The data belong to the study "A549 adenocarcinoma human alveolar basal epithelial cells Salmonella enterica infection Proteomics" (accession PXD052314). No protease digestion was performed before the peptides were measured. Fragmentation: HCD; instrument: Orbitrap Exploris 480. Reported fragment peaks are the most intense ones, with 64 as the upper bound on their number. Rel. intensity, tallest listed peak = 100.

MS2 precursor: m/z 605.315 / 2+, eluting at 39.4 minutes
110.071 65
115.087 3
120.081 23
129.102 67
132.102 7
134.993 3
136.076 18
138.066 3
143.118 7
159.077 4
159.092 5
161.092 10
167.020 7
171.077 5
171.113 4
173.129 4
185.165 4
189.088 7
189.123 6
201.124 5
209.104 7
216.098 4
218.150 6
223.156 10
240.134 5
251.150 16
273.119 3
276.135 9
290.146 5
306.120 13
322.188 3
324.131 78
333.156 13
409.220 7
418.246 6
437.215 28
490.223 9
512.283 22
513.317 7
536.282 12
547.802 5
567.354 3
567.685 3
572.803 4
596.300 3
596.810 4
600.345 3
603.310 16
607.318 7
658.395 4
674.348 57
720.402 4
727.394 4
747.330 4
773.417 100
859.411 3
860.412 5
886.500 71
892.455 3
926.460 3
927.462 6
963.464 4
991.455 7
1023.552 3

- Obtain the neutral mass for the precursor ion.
  1208.615 Da. Working: subtract the proton mass 1.00728 from the m/z, then multiply by 2.

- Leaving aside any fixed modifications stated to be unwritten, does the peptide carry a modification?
  No modification to report.

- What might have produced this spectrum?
  DAHLVALAERD [99%]

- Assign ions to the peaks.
  Imm-H at 110.071, internal-VA-CO at 143.118, a2 at 159.077, internal-VA at 171.113, internal-AH at 209.104, internal-HL-CO at 223.156, internal-HL at 251.150, y2-NH3 at 273.119, y2 at 290.146, b3-H2O at 306.120, internal-AHL at 322.188, b3 at 324.131, a4 at 409.220, b4 at 437.215, y4 at 490.223, y9++ at 512.283, b5 at 536.282, y10++ at 547.802, y5 at 603.310, b6 at 607.318, y6 at 674.348, b7 at 720.402, y7 at 773.417, y8 at 886.500, y9 at 1023.552

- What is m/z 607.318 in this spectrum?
  The peak at m/z 607.318 is the ion b6, which here means the first 6 residues (DAHLVA), charge 1+.